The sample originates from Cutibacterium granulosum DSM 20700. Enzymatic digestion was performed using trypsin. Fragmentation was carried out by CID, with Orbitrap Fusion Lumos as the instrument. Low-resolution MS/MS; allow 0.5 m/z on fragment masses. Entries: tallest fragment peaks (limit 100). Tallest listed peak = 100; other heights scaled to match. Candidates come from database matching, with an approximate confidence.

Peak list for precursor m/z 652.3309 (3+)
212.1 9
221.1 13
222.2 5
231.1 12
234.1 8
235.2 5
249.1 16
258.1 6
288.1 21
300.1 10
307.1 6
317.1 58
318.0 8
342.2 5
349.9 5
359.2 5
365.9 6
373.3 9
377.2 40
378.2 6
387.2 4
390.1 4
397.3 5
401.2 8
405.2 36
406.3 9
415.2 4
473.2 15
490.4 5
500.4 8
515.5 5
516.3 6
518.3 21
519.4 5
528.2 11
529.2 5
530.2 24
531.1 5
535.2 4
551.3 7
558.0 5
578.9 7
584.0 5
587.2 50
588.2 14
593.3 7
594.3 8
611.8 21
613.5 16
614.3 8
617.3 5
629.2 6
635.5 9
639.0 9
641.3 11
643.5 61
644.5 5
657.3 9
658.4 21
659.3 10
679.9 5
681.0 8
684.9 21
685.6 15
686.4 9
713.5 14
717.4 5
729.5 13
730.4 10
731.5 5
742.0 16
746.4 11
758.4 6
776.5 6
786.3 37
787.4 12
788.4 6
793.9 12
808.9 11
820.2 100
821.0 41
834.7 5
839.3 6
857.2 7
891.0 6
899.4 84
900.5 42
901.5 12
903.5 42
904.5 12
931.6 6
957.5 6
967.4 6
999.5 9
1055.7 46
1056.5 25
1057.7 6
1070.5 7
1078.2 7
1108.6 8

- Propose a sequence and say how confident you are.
  RPDGAVTAVMEVAAGGRPNS
Confidence in the match: firm

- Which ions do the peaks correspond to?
  820.2 b17^2 | 317.1 y3 | 587.2 y6 | 530.2 y5 | 684.9 b14^2 | 658.4 y7 | 742.0 b16^2 | 249.1 b5^2 | 473.2 y4 | 713.5 b15^2 | 588.2 y6 isotope | 793.9 y17^2 | 641.3 y7-NH3 | 659.3 y7 isotope | 300.1 y3-NH3 | 594.3 y12^2 | 1070.5 y11-H2O | 957.5 y10 | 531.1 y5 isotope

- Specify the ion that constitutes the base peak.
  For m/z 820.2, the assignment is b17^2: the first 17 residues (RPDGAVTAVMEVAAGGR), charge 2+.

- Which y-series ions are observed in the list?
  y3, y4, y5, y6, y7, y10, y12 and y17.

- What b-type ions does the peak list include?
  b5, b14, b15, b16 and b17.